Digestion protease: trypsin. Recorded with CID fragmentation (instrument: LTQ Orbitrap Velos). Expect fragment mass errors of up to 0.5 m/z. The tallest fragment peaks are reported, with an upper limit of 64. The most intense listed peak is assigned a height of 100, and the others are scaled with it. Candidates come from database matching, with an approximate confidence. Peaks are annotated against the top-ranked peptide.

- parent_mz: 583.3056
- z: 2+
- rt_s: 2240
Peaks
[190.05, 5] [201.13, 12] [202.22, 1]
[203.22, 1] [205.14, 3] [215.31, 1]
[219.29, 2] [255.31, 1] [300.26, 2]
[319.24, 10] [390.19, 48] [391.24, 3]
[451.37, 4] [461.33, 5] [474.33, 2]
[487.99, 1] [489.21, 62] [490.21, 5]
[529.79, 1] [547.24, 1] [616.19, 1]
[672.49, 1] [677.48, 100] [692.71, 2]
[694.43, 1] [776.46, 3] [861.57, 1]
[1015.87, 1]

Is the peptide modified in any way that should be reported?
Yes, the peptide carries acetylation on the N-terminus, oxidation on M1 and an iTRAQ 8-plex tag on K7.

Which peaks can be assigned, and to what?
y1 at 451.37 | y3 at 677.48 | y4 at 776.46 | b1 at 190.05 | b2 at 319.24 | b3 at 390.19 | b4 at 489.21 | a4 at 461.33 | b3 isotope at 391.24 | b4 isotope at 490.21

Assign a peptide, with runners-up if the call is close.
(+42.01)-M(+15.99)EAVPEK(+304.21)
Assignment confidence: 99%

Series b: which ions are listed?
b1, b2, b3 and b4.

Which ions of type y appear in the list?
y1, y3 and y4.

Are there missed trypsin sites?
No.